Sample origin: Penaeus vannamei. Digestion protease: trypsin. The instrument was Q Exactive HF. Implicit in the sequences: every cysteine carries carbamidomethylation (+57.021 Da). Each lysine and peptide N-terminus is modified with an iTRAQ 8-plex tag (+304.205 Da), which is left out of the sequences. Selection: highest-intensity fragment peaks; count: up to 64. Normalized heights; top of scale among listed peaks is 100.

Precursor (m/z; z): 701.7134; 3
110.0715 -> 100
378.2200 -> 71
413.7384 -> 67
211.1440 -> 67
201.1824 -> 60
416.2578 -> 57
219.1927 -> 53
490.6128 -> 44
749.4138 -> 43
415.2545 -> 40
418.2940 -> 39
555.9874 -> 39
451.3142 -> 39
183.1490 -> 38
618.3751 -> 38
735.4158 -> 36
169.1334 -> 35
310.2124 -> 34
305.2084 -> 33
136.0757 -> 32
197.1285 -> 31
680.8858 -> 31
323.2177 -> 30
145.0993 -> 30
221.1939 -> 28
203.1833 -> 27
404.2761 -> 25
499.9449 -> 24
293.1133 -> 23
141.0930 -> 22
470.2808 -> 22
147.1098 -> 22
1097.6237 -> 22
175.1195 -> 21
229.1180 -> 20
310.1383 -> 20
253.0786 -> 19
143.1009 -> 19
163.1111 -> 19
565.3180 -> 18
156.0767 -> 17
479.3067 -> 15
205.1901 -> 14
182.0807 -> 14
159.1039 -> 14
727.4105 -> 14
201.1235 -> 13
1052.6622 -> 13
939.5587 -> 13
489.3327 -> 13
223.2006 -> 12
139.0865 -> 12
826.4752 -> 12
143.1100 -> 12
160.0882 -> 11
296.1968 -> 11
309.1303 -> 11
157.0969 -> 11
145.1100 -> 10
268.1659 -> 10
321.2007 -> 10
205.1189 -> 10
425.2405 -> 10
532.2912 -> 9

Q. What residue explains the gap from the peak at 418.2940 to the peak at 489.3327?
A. The peaks are 71.0387 apart, matching alanine (A) with residue mass 71.0371.

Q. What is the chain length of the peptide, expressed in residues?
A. Its length is 16 residues.

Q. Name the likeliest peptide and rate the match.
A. LAEHALLHGNHPVVEY (confident, 99%)

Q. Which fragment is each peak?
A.
ion	m/z
y1	182.0807
b1	418.2940
b2	489.3327
b3	618.3751
b4(2+)	378.2200
b5	826.4752
b5(2+)	413.7384
b6	939.5587
b6(2+)	470.2808
b10(2+)	680.8858
b11(2+)	749.4138
y2-H2O	293.1133
int PVV	296.1968
int HGN	309.1303
int PVVE	425.2405
imm(H)	110.0715
imm(Y)	136.0757

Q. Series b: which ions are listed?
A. b1, b2, b3, b4, b5, b6, b10 and b11.